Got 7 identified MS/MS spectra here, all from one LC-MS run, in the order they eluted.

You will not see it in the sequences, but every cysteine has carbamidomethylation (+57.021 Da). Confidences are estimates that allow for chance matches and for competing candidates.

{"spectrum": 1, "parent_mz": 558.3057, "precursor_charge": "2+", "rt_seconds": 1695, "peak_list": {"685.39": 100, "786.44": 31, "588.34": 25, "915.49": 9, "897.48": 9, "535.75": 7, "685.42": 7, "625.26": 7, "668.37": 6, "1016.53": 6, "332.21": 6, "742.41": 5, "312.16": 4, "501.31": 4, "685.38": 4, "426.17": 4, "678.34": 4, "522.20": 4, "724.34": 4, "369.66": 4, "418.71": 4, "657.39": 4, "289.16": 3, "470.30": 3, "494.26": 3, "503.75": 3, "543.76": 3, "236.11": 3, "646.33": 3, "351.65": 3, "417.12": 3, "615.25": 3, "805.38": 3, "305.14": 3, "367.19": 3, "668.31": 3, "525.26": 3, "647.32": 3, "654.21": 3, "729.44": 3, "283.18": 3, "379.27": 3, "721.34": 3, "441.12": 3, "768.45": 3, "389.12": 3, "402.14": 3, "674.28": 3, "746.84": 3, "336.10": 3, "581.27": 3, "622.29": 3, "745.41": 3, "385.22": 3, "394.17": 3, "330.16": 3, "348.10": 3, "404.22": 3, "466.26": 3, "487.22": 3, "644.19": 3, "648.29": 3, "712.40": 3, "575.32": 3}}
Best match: VTETPSVLNR [99%]
Peak labels: 289.16 = y2 | 501.31 = y4 | 588.34 = y5 | 685.39 = y6 | 786.44 = y7 | 915.49 = y8 | 1016.53 = y9 | 330.16 = b3 | 385.22 = y3-NH3 | 668.37 = y6-NH3 | 897.48 = y8-H2O | 312.16 = b3-H2O

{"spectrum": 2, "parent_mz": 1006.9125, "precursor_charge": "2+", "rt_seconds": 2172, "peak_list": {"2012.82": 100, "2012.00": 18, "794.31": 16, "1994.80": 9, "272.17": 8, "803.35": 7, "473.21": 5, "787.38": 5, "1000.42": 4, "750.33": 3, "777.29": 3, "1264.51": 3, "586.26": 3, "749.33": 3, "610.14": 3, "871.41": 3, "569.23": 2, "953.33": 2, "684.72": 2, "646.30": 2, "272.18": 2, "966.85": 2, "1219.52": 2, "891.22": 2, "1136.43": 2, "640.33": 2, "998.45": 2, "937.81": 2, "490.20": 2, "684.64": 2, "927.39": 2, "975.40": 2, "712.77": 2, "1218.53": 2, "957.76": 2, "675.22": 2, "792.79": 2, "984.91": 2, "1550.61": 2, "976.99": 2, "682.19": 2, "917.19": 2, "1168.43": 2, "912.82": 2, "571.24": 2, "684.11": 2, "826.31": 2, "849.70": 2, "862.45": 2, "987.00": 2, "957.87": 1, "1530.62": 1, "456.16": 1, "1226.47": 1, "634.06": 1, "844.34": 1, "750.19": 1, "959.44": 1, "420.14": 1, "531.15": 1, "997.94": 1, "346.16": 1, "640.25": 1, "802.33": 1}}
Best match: CPSQLYQCGSGECVDPR [90%]
Peak labels: 272.17 = y2 | 646.30 = y5 | 1136.43 = y10 | 1264.51 = y11 | 586.26 = b5 | 749.33 = b6 | 456.16 = b4-NH3 | 569.23 = b5-NH3 | 2012.82 = prec

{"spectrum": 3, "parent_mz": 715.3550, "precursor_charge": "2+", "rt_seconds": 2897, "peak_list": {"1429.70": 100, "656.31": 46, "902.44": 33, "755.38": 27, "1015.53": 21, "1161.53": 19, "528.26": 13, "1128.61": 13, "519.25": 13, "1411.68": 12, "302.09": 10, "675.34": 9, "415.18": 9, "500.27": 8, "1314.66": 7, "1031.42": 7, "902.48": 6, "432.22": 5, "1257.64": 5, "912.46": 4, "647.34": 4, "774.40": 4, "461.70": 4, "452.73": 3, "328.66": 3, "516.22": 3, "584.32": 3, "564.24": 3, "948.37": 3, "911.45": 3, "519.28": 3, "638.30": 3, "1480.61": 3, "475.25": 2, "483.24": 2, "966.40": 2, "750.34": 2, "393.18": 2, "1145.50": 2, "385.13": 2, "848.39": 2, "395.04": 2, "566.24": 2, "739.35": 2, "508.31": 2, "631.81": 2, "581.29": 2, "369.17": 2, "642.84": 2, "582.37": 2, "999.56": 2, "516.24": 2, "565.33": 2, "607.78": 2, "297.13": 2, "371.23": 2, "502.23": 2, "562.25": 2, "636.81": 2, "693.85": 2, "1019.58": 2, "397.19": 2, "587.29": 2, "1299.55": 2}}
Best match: DGELLFVHSAEGR [99%]
Peak labels: 432.22 = y4 | 519.25 = y5 | 656.31 = y6 | 328.66 = y6 2+ | 755.38 = y7 | 902.44 = y8 | 1015.53 = y9 | 1128.61 = y10 | 1257.64 = y11 | 1314.66 = y12 | 302.09 = b3 | 415.18 = b4 | 528.26 = b5 | 675.34 = b6 | 774.40 = b7 | 911.45 = b8 | 638.30 = y6-H2O | 500.27 = a5 | 647.34 = a6 | 1429.70 = prec

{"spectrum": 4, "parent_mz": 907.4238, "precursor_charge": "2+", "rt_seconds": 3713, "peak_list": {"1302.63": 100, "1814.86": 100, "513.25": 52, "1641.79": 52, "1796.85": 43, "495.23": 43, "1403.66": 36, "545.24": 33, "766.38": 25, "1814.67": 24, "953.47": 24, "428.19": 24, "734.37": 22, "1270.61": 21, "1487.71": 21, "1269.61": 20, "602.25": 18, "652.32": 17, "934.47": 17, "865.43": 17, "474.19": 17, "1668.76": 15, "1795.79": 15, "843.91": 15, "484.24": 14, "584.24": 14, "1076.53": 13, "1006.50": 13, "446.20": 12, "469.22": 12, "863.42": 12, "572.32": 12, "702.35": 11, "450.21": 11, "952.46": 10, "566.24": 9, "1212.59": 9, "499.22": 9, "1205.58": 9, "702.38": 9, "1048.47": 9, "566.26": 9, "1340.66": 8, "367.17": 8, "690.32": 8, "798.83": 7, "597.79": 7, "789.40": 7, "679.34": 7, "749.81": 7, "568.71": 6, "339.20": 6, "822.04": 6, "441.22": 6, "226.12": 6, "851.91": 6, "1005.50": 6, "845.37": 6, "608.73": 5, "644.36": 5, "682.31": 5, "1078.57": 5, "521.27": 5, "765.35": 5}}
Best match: DGPGFAGPYSVSLQGM(ox)SK [99%]
Peak labels: 566.26 = y5 | 679.34 = y6 | 766.38 = y7 | 865.43 = y8 | 1212.59 = y11 | 1269.61 = y12 | 1340.66 = y13 | 1487.71 = y14 | 1641.79 = y16 | 474.19 = b5 | 545.24 = b6 | 602.25 = b7 | 1048.47 = b11 | 934.47 = y9-H2O | 597.79 = y11-H2O 2+ | 584.24 = b7-H2O | 446.20 = a5 | 1270.61 = y12 isotope
Probably mixed in: AGPWTPEAAAEYPEAVR [z=2] - 226.12 = b3 | 513.25 = b5 | 863.42 = y7 | 1076.53 = y10 | 1205.58 = y11 | 1302.63 = y12

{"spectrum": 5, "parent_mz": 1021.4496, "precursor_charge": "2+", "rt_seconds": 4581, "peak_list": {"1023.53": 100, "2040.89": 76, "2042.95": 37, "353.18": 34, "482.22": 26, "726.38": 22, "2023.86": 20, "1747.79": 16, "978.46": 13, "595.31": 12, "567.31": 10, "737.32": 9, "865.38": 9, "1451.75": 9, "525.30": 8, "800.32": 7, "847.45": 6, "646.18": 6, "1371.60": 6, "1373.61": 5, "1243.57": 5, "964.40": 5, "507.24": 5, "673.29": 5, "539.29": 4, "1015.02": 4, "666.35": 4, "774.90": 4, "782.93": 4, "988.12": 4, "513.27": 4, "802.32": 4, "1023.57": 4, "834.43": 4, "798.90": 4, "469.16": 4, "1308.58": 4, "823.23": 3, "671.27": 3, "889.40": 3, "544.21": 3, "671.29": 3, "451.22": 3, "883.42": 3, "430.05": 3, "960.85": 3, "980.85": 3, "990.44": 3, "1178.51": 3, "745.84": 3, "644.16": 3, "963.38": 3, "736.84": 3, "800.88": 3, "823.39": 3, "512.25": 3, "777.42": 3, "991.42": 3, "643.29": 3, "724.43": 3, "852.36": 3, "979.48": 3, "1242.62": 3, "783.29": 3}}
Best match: MYYNVEYTIQETTCAR [90%]
Peak labels: 507.24 = y4 | 737.32 = y6 | 865.38 = y7 | 978.46 = y8 | 1371.60 = y11 | 1747.79 = y14 | 671.29 = b5 | 800.32 = b6 | 963.38 = b7 | 783.29 = b6-NH3 | 643.29 = a5

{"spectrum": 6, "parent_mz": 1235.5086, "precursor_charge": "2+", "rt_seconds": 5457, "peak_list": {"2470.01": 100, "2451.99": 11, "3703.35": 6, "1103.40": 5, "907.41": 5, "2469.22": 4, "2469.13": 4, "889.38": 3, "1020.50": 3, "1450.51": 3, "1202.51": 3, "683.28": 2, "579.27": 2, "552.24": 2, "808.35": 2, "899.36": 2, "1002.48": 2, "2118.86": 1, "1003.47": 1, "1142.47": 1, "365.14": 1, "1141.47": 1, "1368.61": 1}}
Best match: TSYNLNDVLSEMGM(ox)TDMFDDR [95%] or TSYNLNDVLSEM(ox)GMTDMFDDR [5%]
Positional isomers that this scan does not fully resolve.
Peak labels, taking the likeliest candidate: 552.24 = y4 | 683.28 = y5 | 899.36 = y7 | 1103.40 = y9 | 1450.51 = y12 | 2118.86 = y18 | 1141.47 = y19 2+ | 579.27 = b5 | 808.35 = b7 | 907.41 = b8 | 1020.50 = b9 | 1002.48 = b9-H2O | 1003.47 = b9-NH3 | 2470.01 = prec

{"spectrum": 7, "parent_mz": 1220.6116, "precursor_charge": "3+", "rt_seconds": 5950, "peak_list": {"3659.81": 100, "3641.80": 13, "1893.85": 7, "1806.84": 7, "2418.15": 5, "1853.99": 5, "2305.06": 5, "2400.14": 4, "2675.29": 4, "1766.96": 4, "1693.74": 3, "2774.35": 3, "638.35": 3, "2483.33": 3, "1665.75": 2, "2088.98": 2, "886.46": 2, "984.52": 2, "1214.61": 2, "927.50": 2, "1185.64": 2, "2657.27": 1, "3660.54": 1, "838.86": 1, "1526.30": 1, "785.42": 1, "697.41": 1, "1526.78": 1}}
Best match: M(ox)YQAVSSEQHSTNTLLSPVNTIGSLVTFYLGASK [90%]
Peak labels: 638.35 = y6 | 785.42 = y7 | 886.46 = y8 | 1185.64 = y11 | 1766.96 = y17 | 1853.99 = y18 | 927.50 = y18 2+ | 2483.33 = y24 | 1693.74 = b15 | 1806.84 = b16 | 1893.85 = b17 | 2305.06 = b21 | 2418.15 = b22 | 2675.29 = b25 | 2774.35 = b26 | 838.86 = b15-NH3 2+ | 2400.14 = b22-H2O | 2657.27 = b25-H2O | 1665.75 = a15 | 1214.61 = prec-H2O 3+ | 3659.81 = prec

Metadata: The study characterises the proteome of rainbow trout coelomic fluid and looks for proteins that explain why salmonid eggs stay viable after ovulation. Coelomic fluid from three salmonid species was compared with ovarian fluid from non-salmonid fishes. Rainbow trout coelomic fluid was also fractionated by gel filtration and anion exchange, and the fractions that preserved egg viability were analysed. Proteolysis: trypsin. The mass spectrometer was timsTOF Pro.